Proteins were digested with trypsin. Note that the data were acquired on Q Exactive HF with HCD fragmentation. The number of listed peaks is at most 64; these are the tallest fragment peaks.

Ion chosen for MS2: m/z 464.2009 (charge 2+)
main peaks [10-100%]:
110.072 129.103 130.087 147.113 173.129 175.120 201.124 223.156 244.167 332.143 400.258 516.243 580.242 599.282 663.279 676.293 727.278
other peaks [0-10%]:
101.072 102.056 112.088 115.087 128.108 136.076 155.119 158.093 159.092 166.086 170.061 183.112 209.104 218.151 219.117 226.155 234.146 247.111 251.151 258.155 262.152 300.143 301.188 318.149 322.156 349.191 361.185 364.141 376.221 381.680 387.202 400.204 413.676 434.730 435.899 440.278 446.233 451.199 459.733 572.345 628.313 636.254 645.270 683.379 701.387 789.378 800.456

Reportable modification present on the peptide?
Reportable modification: yes; oxidation on M3 and oxidation on M6.

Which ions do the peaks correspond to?
175.120 -> y1 +R | 322.156 -> y2 +M[+15.9949] | 451.199 -> y3 +E | 580.242 -> y4 +E | 727.278 -> y5 +M[+15.9949] | 364.141 -> y5(2+) | 413.676 -> y6(2+) +V | 201.124 -> b2 +TV | 158.093 -> y1-17 | 258.155 -> y2-64 | 387.202 -> y3-64 | 516.243 -> y4-64 | 663.279 -> y5-64 | 332.143 -> y5-64(2+) | 381.680 -> y6-64(2+) | 183.112 -> b2-18 | 173.129 -> a2 | 102.056 -> E immonium | 112.088 -> R-17 immonium

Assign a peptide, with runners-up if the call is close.
  TVM[+15.9949]EEM[+15.9949]R 99%
Probably mixed in: KVEPVTQK [z=2] - 147.113 -> y1 | 376.221 -> y3 | 572.345 -> y5 | 701.387 -> y6 | 800.456 -> y7